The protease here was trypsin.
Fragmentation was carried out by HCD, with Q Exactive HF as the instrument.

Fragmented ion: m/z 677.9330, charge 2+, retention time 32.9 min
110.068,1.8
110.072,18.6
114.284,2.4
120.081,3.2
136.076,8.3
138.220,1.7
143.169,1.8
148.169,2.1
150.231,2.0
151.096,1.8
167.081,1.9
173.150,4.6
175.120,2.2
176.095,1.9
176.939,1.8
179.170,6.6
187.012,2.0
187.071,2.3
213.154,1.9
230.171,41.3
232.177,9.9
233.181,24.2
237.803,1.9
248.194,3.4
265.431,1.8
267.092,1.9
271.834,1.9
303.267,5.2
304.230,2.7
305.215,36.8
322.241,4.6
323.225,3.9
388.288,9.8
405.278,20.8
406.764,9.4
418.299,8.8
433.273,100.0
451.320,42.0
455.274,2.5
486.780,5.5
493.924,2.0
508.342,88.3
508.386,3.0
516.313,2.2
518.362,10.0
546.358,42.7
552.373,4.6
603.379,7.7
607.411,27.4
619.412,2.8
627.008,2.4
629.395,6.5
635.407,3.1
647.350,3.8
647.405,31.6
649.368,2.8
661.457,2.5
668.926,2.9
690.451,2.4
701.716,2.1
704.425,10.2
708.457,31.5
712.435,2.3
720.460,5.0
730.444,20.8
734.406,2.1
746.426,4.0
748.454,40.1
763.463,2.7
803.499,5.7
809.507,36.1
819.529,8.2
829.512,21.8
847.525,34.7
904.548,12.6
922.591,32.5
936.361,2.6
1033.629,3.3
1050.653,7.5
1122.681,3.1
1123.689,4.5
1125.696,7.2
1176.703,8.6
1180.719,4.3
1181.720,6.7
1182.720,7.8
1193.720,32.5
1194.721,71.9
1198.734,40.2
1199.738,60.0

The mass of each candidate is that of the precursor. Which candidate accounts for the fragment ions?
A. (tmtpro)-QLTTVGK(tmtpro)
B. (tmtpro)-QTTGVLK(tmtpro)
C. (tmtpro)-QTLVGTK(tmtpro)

Answer: A

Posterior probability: 99%
Peak assignments: 305.215: tag ion, 405.278: a1, 433.273: b1, 451.320: y1, 508.342: y2, 518.362: a2, 546.358: b2, 607.411: y3, 619.412: a3, 629.395: b3-H2O, 647.405: b3, 668.926: p-H2O 2+, 690.451: y4-H2O, 708.457: y4, 720.460: a4, 730.444: b4-H2O, 748.454: b4, 809.507: y5, 819.529: a5, 829.512: b5-H2O, 847.525: b5, 904.548: b6, 922.591: y6